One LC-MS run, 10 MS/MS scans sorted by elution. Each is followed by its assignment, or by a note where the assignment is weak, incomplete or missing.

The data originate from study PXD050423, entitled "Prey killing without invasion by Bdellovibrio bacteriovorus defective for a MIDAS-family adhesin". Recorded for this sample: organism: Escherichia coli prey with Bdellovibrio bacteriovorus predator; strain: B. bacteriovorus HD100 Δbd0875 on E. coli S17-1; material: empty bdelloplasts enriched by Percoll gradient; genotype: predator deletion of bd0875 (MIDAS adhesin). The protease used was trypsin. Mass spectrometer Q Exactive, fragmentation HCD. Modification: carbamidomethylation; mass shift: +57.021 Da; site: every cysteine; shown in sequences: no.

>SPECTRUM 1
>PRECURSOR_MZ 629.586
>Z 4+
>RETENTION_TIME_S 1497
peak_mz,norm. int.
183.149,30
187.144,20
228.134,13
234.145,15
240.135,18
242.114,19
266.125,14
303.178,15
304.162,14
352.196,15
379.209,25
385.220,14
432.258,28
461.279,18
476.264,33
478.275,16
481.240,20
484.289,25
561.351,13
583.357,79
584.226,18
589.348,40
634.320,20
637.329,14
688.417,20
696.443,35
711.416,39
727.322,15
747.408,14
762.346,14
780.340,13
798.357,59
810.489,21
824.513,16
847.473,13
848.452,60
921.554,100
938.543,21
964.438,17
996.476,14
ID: TIHTCNAPSPAATSAIPIGAHIVSK at M+1 (highly likely, 90%)
Observed mass: 2514.315 Da (M+1 peak)
Identified fragments: 187.144 is a2+, 234.145 is y2+, 240.135 is int PAA, 266.125 is int GAH, 352.196 is b3+, 379.209 is int IGAH, 461.279 is y9++, 476.264 is int PIGAH, 583.357 is y5+, 589.348 is int PIGAHI, 711.416 is y7+, 727.322 is b6+, 780.340 is b7-H2O+, 798.357 is b7+, 921.554 is y9+, 964.438 is b9-H2O+

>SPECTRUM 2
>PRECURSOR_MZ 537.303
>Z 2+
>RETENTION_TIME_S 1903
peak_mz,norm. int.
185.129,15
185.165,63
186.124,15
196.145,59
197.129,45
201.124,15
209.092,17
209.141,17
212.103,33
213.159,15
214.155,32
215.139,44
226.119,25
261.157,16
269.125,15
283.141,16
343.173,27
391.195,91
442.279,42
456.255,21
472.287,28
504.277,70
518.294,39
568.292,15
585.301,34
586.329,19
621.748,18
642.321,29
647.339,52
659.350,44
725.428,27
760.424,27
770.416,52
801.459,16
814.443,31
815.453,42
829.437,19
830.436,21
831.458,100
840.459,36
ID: QIALELTER at M+1 (almost certain, 98%)
Observed mass: 1072.591 Da (M+1 peak)
Identified fragments: 214.155 is a2+, 518.294 is y4+, 647.339 is y5+, 760.424 is y6+, 814.443 is y7-NH3+, 815.453 is y7-NH3+ iso1, 831.458 is y7+

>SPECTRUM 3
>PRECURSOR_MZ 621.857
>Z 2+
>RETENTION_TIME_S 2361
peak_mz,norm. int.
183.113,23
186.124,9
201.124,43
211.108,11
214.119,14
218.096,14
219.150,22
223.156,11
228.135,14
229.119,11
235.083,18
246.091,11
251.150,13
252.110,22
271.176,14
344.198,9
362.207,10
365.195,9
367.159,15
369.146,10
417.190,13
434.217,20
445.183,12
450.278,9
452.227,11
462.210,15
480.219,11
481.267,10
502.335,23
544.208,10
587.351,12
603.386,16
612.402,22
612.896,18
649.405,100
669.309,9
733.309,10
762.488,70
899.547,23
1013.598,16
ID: EVNHLFTIIR at M+1 (almost certain, 99%)
Observed mass: 1241.699 Da (M+1 peak)
Identified fragments: 186.124 is int VN-CO, 201.124 is a2+, 211.108 is b2-H2O+, 214.119 is int VN, 223.156 is int HL-CO, 229.119 is b2+, 251.150 is int HL, 252.110 is int NH, 271.176 is y2-NH3+, 344.198 is int LFT-H2O, 362.207 is int LFT, 365.195 is int NHL, 450.278 is y7++, 452.227 is a4+, 462.210 is b4-H2O+, 480.219 is b4+, 502.335 is y4+, 649.405 is y5+, 762.488 is y6+, 899.547 is y7+, 1013.598 is y8+

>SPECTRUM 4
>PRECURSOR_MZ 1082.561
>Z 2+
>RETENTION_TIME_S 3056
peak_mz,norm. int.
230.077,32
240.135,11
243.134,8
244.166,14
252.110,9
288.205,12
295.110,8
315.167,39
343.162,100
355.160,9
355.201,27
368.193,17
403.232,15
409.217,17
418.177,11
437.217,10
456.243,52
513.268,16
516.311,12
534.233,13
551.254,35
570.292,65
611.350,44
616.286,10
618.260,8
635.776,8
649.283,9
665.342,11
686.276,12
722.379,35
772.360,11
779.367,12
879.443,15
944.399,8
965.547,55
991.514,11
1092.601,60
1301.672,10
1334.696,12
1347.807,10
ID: (+43.01)-GEILGGMAAVEQPEKPAAQPK (about even, 40%)
Observed mass: 2163.107 Da
Identified fragments: 230.077 is b2+, 240.135 is int PAA, 243.134 is int EI, 244.166 is y2+, 315.167 is a3+, 343.162 is b3+, 355.160 is int EQP, 355.201 is y3-NH3+, 368.193 is int PAAQ, 456.243 is b4+, 513.268 is b5+, 570.292 is b6+, 611.350 is y6+, 772.360 is b8+, 965.547 is y9+

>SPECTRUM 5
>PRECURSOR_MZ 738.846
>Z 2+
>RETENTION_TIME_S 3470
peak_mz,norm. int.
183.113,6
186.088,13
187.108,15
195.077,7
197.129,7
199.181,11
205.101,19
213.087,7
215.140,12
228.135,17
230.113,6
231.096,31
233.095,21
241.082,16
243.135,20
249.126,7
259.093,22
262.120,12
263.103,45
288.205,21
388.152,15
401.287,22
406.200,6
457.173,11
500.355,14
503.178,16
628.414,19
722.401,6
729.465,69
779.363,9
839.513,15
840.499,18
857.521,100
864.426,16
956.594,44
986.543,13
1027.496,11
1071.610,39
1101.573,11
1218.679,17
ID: KLMTEFNYNSVM (more likely than not, 65%)
Observed mass: 1475.677 Da
Identified fragments: 249.126 is y2+, 864.426 is b7+, 1027.496 is b8+

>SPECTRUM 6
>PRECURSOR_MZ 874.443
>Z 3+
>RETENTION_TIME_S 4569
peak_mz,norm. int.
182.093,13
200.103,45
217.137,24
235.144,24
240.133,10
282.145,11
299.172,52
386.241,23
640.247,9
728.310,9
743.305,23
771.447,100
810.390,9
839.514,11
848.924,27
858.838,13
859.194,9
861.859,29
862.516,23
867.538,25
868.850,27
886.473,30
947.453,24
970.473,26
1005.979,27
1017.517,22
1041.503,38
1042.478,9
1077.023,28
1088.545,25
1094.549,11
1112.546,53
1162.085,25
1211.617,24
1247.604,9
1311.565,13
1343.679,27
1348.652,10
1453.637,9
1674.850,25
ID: QAVVAAAAGADFIAPSAAMDGQVQAIR with a sodium ion in place of a proton (+21.982 Da); the site is not settled (highly likely, 90%)
Observed mass: 2620.307 Da
Identified fragments: 182.093 is b2-H2O+, 200.103 is b2+, 282.145 is b3-NH3+, 299.172 is b3+, 771.447 is y7+, 886.473 is y8+, 947.453 is b11+, 970.473 is y19++, 1005.979 is y20++, 1017.517 is y9+, 1041.503 is y21++, 1077.023 is y22++, 1088.545 is y10+, 1112.546 is y23++, 1162.085 is y24++, 1211.617 is y25++, 1343.679 is y13+, 1674.850 is y16+

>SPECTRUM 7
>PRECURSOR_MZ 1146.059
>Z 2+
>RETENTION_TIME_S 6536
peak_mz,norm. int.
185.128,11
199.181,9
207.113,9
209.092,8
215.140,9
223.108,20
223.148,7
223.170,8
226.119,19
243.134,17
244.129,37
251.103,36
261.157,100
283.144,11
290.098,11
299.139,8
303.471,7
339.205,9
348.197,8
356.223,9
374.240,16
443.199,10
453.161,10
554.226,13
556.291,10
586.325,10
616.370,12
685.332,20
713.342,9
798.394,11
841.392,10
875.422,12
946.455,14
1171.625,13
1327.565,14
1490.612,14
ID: YSSDYFDQLHAYAIELINK at M+1 (highly likely, 90%)
Observed mass: 2290.103 Da (M+1 peak)
Identified fragments: 185.128 is int AI, 215.140 is int IE-CO, 223.108 is a2+, 243.134 is int IE, 244.129 is y2-NH3+, 251.103 is b2+, 261.157 is y2+, 290.098 is int SSD, 374.240 is y3+, 453.161 is b4+, 554.226 is int YFDQ, 586.325 is y10++, 616.370 is y5+, 1171.625 is y10+, 1327.565 is b11+, 1490.612 is b12+

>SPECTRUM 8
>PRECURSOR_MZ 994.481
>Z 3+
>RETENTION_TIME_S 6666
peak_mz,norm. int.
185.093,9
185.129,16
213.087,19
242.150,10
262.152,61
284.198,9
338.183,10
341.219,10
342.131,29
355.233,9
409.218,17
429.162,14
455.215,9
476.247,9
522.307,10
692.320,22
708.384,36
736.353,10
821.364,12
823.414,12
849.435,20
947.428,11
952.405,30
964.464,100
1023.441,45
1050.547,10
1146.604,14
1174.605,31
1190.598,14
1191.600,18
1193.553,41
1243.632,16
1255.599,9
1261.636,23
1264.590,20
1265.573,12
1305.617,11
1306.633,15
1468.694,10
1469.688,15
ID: RGFNNFIDPISPDELAGLAMESEVDSR at M+2 (almost certain, 99%)
Observed mass: 2980.421 Da (M+2 peak)
Identified fragments: 185.093 is int SP, 185.129 is int LA, 213.087 is int DP, 242.150 is int LAG, 262.152 is y2+, 342.131 is int PDE, 355.233 is int LAGL, 429.162 is int SPDE, 455.215 is int PDEL, 476.247 is y4+, 692.320 is y6+, 736.353 is b6+, 821.364 is y7+, 849.435 is b7+, 952.405 is y8+, 964.464 is b8+, 1023.441 is y9+, 1146.604 is a10+, 1174.605 is b10+, 1193.553 is y11+, 1243.632 is b11-H2O+, 1261.636 is b11+, 1264.590 is y12+

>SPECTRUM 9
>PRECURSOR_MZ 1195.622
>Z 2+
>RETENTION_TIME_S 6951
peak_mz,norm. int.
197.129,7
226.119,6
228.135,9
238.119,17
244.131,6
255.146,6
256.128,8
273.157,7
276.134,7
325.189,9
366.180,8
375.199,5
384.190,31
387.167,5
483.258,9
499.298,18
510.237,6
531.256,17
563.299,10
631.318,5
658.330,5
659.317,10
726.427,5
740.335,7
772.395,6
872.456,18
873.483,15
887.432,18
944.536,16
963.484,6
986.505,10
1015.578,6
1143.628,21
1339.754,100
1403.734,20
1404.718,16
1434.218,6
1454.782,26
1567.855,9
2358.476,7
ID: VPGTQFQLDPVQAAFNIGAM(+15.99)IR at M+1 (about even, 60%)
Observed mass: 2389.229 Da (M+1 peak)
Identified fragments: 197.129 is b2+, 483.258 is b5+, 499.298 is y5-CH4SO+, 563.299 is y5+, 726.427 is y7-CH4SO+, 944.536 is y9-CH4SO+, 986.505 is b9+, 1015.578 is y10-CH4SO+, 1143.628 is y11-CH4SO+, 1339.754 is y13-CH4SO+, 1454.782 is y14-CH4SO+

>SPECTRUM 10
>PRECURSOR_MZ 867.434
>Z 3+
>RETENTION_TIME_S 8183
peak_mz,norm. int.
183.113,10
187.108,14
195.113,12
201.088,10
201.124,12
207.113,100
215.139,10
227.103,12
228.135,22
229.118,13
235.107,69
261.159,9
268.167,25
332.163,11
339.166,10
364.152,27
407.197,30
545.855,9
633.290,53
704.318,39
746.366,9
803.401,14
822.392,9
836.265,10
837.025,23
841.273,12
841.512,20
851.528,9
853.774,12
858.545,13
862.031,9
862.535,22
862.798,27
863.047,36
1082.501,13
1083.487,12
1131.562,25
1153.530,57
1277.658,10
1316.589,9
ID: AYELNVFSFFHLSQLVAPEMEK at M+1 (more likely than not, 65%) or AYELN(+0.98)VFSFFHLSQLVAPEMEK (less likely, 20%)
The extra dalton could be deamidation or an isotope peak.
Observed mass: 2599.280 Da (M+1 peak)
Identified fragments, assuming the first: 183.113 is int LS-H2O, 201.124 is int LS, 207.113 is a2+, 227.103 is int PE, 228.135 is int LN, 235.107 is b2+, 268.167 is int VAP, 364.152 is b3+, 407.197 is y3+, 633.290 is y5+, 704.318 is y6+, 803.401 is y7+, 1131.562 is y10+